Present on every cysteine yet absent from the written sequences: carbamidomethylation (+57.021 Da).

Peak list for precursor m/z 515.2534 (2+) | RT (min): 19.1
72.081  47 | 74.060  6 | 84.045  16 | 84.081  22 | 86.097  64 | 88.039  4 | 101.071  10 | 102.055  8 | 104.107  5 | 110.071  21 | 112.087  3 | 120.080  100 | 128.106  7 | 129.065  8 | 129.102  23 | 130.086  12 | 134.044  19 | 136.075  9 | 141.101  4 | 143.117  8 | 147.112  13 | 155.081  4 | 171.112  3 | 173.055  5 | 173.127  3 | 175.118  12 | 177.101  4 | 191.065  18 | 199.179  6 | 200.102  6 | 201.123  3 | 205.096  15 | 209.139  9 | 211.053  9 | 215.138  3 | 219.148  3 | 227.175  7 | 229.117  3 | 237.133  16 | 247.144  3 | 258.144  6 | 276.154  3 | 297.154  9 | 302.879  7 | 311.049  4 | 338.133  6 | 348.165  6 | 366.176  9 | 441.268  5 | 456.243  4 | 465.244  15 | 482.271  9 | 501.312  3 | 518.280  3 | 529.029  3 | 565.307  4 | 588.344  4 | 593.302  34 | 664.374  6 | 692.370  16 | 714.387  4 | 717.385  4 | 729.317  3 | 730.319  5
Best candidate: HVEVQVFGD - confident
Molecular formula: C46H68N12O15 | Calculated mass: 1028.4927 Da | Backbone bonds with an ion: 7 of 8 | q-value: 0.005 | Organism: Mus musculus | Observed mass: 1028.492 Da | Peptide ends: one end was not made by the enzyme | Order not fixed by the main ion series: H1-V2
Interpreted peaks: 134.044 = y(1); 191.065 = y(2); 338.133 = y(3); 237.133 = b(2); 366.176 = b(3); 465.244 = b(4); 593.302 = b(5); 297.154 = b(5)^2+; 692.370 = b(6); 173.055 = y(2)-H2O; 348.165 = b(3)-H2O; 209.139 = a(2); 565.307 = a(5); 664.374 = a(6); 177.101 = internal FG-CO; 201.123 = internal VE-CO; 205.096 = internal FG; 219.148 = internal VF-CO; 229.117 = internal VE; 247.144 = internal VF; 456.243 = internal VEVQ; 72.081 = imm V; 84.045 = imm E-H2O; 88.039 = imm D; 101.071 = imm Q; 102.055 = imm E; 110.071 = imm H; 120.080 = imm F

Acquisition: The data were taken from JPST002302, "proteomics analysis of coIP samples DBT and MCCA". The sample analysed here came from Mus musculus. Sample details: genotype: wild type; treatment: anti-MCCA antibody pull-down. enzyme=trypsin. Note that the data were acquired on Q Exactive with HCD fragmentation.